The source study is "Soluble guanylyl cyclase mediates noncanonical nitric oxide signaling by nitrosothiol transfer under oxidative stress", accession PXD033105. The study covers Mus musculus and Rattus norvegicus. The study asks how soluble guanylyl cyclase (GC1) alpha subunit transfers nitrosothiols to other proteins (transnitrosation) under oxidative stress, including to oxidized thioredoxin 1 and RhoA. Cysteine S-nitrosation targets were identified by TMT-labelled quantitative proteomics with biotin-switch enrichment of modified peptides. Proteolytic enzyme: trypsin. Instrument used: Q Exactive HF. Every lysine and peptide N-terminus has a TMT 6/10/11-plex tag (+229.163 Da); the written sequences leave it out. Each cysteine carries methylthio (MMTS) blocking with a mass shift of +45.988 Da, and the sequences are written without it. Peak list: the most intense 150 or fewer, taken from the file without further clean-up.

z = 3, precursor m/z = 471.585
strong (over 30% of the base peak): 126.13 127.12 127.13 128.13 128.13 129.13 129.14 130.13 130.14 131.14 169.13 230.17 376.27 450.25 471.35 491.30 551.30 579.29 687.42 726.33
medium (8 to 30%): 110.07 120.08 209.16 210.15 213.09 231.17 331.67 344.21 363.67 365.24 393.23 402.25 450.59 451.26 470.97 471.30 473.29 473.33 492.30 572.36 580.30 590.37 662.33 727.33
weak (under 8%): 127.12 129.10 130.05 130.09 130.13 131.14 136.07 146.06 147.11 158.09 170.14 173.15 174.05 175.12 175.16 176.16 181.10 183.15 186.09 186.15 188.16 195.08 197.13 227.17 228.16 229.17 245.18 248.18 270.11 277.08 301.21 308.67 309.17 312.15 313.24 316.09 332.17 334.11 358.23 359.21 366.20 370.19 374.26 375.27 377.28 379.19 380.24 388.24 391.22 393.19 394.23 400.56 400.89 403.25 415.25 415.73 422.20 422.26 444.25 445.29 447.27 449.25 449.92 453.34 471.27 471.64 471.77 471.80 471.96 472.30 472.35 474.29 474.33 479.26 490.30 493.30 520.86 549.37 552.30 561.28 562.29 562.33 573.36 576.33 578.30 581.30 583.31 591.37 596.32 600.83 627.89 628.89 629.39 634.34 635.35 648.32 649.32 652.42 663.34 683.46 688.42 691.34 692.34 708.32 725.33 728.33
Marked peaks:
m/z 376.27: y1
m/z 491.30: y2
m/z 590.37: y3
m/z 687.42: y4
m/z 344.21: y4 2+
m/z 393.23: b1
m/z 450.25: b2
m/z 579.29: b3
m/z 726.33: b4
m/z 473.29: y2-H2O
m/z 572.36: y3-H2O
m/z 561.28: b3-H2O
m/z 662.33: b4-CH4SO
m/z 708.32: b4-H2O
m/z 365.24: a1
m/z 422.26: a2
m/z 551.30: a3
m/z 169.13: internal PV-CO
m/z 197.13: internal PV
m/z 277.08: internal EM[+15.9949]
m/z 312.15: internal PVD
m/z 316.09: internal GEM[+15.9949]-H2O
m/z 334.11: internal GEM[+15.9949]
m/z 136.07: immonium Y
m/z 230.17: whole tag
m/z 126.13: reporter ion
m/z 127.12: reporter ion
m/z 127.12: reporter ion
m/z 127.13: reporter ion
m/z 128.13: reporter ion
m/z 128.13: reporter ion
m/z 129.13: reporter ion
m/z 129.14: reporter ion
m/z 130.13: reporter ion
m/z 130.13: reporter ion
m/z 130.14: reporter ion
m/z 131.14: reporter ion
m/z 131.14: reporter ion
m/z 170.14: internal PV-CO isotope
m/z 231.17: whole tag isotope
m/z 377.28: y1 isotope
m/z 394.23: b1 isotope
m/z 451.26: b2 isotope
m/z 474.29: y2-H2O isotope
m/z 492.30: y2 isotope
m/z 552.30: a3 isotope
m/z 562.29: b3-H2O isotope
m/z 573.36: y3-H2O isotope
m/z 580.30: b3 isotope
m/z 581.30: b3 2nd isotope
m/z 591.37: y3 isotope
m/z 663.34: b4-CH4SO isotope
m/z 688.42: y4 isotope
m/z 727.33: b4 isotope
m/z 728.33: b4 2nd isotope
Plausible peptides:
* YGEM[+15.9949]PVDK	confident
PTMs: oxidation on M4 | Chemical formula: C57[13C]8H103N11[15N]2O19S | Calculated monoisotopic mass: 1411.7423 Da | Intensity explained: 72% | Backbone bonds with an ion: 7 of 7